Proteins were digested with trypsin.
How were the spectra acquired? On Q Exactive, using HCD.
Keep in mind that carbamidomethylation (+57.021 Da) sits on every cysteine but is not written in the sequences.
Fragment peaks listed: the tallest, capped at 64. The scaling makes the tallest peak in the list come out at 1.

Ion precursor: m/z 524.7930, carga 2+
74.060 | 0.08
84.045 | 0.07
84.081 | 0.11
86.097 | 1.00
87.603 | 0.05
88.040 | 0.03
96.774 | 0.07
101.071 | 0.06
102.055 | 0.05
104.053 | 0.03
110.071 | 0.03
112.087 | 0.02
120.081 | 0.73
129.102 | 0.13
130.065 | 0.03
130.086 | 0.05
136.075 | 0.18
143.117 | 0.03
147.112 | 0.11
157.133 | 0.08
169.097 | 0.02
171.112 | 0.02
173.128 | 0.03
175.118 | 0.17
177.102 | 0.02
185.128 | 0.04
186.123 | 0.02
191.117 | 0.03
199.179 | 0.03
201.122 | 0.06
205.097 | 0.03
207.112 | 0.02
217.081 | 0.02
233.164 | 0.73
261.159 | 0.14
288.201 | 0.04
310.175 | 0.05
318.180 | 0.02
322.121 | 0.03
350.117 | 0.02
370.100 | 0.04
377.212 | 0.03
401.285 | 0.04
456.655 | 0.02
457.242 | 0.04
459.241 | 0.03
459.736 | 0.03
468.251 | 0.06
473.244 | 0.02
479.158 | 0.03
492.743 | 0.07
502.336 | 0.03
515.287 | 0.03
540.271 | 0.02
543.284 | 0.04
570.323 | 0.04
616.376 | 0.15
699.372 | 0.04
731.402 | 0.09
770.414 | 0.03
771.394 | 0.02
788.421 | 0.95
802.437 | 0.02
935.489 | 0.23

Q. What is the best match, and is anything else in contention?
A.
1. LFGDNTLLR - secure

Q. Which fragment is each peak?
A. 74.060 -> T immonium; 86.097 -> L/I immonium; 88.040 -> D immonium; 112.087 -> R-NH3 immonium; 120.081 -> F immonium; 175.118 -> y1; 177.102 -> internal FG-CO; 205.097 -> internal FG; 233.164 -> a2; 261.159 -> b2; 288.201 -> y2; 318.180 -> b3; 401.285 -> y3; 459.241 -> y8-H2O++; 459.736 -> y8-NH3++; 468.251 -> y8++; 502.336 -> y4; 616.376 -> y5; 731.402 -> y6; 770.414 -> y7-H2O; 771.394 -> y7-NH3; 788.421 -> y7; 935.489 -> y8

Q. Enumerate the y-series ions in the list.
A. y1, y2, y3, y4, y5, y6, y7 and y8.

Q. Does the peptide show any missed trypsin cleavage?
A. Missed cleavages: none.